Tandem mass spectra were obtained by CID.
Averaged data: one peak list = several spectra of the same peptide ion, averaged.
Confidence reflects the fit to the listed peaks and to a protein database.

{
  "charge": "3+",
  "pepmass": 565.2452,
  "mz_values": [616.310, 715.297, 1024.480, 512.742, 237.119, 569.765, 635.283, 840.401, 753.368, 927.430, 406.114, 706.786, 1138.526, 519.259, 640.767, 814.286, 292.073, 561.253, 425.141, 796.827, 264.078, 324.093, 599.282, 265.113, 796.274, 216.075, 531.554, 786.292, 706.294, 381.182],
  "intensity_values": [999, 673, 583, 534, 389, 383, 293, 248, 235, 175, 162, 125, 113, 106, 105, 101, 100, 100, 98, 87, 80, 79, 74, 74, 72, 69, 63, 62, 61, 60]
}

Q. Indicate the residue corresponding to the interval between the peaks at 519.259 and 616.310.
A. gap=97.051; residue=proline (P); residue mass=97.053

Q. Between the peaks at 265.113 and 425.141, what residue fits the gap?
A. Observed 160.028, residue mass 160.031, matched to cysteine (C) with carbamidomethylation.

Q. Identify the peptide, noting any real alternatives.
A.
1) TYC(+57.02)MNPSSHPGWTR	0.99

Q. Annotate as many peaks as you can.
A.
237.12 a2
264.08 internal C(+57.02)M-CO
265.11 b2
292.07 internal C(+57.02)M
324.09 internal YC(+57.02)
406.11 internal C(+57.02)MN
425.14 b3
512.74 y9^2
519.26 y4
531.55 y13^3
561.25 y10-NH3^2
569.77 y10^2
599.28 y5-NH3
616.31 y5
635.28 y11^2
706.29 y12-H2O^2
706.79 y12-NH3^2
715.30 y12^2
753.37 y6
796.83 y13^2
840.40 y7
927.43 y8
1024.48 y9
1138.53 y10